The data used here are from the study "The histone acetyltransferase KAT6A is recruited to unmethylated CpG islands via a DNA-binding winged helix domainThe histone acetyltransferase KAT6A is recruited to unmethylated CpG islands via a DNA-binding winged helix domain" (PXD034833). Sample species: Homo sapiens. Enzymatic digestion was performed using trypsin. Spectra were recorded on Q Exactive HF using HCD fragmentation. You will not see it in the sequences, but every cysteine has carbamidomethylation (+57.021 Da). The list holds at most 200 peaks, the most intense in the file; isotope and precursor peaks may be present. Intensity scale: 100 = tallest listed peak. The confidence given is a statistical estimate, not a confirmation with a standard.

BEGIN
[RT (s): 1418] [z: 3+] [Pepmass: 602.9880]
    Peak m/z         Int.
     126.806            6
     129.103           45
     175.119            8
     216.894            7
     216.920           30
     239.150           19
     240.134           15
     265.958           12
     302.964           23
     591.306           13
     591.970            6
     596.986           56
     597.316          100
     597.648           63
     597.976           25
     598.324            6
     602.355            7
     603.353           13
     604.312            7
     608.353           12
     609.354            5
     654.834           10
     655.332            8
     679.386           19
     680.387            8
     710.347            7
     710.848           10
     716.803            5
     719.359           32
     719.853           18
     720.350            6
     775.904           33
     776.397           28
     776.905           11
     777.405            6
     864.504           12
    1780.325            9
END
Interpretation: QKIEDNSQGKAFASKR
Estimated confidence: 99%
Monoisotopic mass: 1805.9384 Da
Intensity explained: 52%
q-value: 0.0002
Source protein: Transcription factor E2F7 (E2F7, Q96AV8)
Location: 454-469
Order taken from the database: Q1-K2, N6-Q8, G9-K10, F12-K15
Fragment assignments: 175.119 y1, 608.353 y5, 679.386 y6, 864.504 y8, 597.316 y11^2, 654.834 y12^2, 719.359 y13^2, 775.904 y14^2, 710.848 y13-NH3^2, 239.150 b2-H2O, 240.134 b2-NH3, 710.347 b6-H2O, 591.306 b11-H2O^2, 596.986 parent-H2O^3, 609.354 y5 iso1, 655.332 y12^2 iso1, 680.387 y6 iso1